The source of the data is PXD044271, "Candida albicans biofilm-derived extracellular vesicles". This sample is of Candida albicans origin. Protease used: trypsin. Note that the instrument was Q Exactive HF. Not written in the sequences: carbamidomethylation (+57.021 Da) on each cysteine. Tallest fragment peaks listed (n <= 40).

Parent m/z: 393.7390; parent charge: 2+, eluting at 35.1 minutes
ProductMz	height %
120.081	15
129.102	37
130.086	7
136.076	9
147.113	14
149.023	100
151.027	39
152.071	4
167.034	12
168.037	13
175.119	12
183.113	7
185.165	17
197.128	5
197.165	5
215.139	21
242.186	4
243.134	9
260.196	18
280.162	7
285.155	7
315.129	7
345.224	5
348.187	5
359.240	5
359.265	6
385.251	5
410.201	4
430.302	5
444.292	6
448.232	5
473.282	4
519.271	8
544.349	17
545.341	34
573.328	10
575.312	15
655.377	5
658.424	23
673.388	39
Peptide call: IENAVLK 0.99
Modified residues: none; Elemental formula: C35H63N9O11; Mass error: -1.6 ppm; Cleavages seen: 6 of 6
Peaks accounted for:
- y1, 147.113
- y2, 260.196
- y3, 359.265
- y4, 430.302
- y5, 544.349
- y6, 673.388
- b2, 243.134
- y1-18, 129.102
- y1-17, 130.086
- y2-18, 242.186
- y6-18, 655.377
- b4-18, 410.201
- a2, 215.139
- NAV internal, 285.155
- ENA internal, 315.129